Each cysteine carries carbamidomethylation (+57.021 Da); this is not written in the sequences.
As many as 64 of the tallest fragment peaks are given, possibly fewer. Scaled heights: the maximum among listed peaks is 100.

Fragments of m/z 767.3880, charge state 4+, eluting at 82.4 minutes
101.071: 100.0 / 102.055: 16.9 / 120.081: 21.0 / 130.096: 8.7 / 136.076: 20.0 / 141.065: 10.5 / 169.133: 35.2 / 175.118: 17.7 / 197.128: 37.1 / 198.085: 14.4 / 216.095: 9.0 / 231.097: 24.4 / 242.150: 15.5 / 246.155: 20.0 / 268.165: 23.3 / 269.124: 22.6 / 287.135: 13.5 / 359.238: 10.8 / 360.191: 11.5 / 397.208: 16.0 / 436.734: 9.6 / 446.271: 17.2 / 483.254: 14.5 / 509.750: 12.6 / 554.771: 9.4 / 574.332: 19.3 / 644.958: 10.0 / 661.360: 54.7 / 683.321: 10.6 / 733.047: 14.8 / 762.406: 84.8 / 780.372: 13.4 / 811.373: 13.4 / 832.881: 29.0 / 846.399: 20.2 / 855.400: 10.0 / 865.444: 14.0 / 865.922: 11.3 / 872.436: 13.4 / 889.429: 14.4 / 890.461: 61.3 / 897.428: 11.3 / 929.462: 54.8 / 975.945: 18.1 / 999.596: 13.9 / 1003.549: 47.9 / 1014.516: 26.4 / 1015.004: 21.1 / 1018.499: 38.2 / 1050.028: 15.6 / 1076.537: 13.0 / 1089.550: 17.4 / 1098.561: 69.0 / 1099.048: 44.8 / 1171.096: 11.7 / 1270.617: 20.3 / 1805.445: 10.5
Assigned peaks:
y1	175.118
y2	246.155
y3	359.238
y4	446.271
y5	574.332
y6	661.360
y7	762.406
y8	890.461
y9	1003.549
y13^2+	780.372
y15^2+	865.444
y17^2+	929.462
y19^2+	1014.516
y20^2+	1050.028
y21^2+	1098.561
b3	287.135
b5	483.254
y8-H2O^2+	436.734
y21-H2O^2+	1089.550
b2-H2O	141.065
b3-H2O	269.124
PV-CO internal	169.133
PV internal	197.128
SQ-H2O internal	198.085
SQ internal	216.095
LQ internal	242.150
PVA internal	268.165
PVAE internal	397.208
Imm-Q	101.071
Imm-E	102.055
Imm-Y	136.076
y19^2+ iso1	1015.004
y21^2+ iso1	1099.048
Interpretation: ASQPVAESTPAGLGAAVYEEILQTSQSIAR and a sodium ion in place of a proton (+21.982 Da), position not fixed by the fragments
Confidence: fairly confident, 90%
Source protein: Protein bassoon (Bsn, O88737)
Location: 1251-1280
Organism: Mus musculus
Precursor neutral mass: 3065.523 Da

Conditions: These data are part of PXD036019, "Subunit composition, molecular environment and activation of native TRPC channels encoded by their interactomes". Species in the dataset: Mus musculus and Rattus norvegicus. The sample: material: brain plasma membrane-enriched fraction; genotype: TRPC1 knockout; treatment: affinity purification with anti-TRPC1 antibodies (1A+1B); extract: solubilised in ComplexioLyte CL-91. Protein cleavage by trypsin.